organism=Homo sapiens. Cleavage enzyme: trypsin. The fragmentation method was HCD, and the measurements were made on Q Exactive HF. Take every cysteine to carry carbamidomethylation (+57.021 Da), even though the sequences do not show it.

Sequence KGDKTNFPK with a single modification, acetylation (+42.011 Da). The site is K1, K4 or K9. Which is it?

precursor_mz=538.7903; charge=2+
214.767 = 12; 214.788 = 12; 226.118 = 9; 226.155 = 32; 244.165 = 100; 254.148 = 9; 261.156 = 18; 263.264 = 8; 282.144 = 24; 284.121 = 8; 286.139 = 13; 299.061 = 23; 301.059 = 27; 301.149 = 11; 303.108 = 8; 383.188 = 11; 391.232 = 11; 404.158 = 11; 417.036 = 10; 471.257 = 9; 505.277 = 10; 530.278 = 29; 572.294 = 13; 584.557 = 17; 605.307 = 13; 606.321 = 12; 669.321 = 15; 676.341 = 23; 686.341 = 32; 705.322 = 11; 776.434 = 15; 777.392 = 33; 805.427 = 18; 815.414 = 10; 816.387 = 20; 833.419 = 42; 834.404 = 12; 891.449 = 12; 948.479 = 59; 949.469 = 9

The evidence from y6 at 776.434, y7 at 891.449 and y8 at 948.479 fits K4 and not K1. Checked against y2 at 244.165, b6 at 686.341 and b7 at 833.419: K4 fits, no fit for K9. Answer: K4 (KGDK[Acetyl]TNFPK).

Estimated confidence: 99%
Annotated peaks: 226.16: y2-H2O, 244.17: y2, 284.12: b3-NH3, 286.14: int(DK[Acetyl]), 301.15: b3, 391.23: y3, 471.26: b4, 505.28: y4, 530.28: p-NH3²⁺, 572.29: b5, 606.32: y5, 669.32: b6-NH3, 686.34: b6, 776.43: y6, 815.41: b7-H2O, 816.39: b7-NH3, 833.42: b7, 891.45: y7, 948.48: y8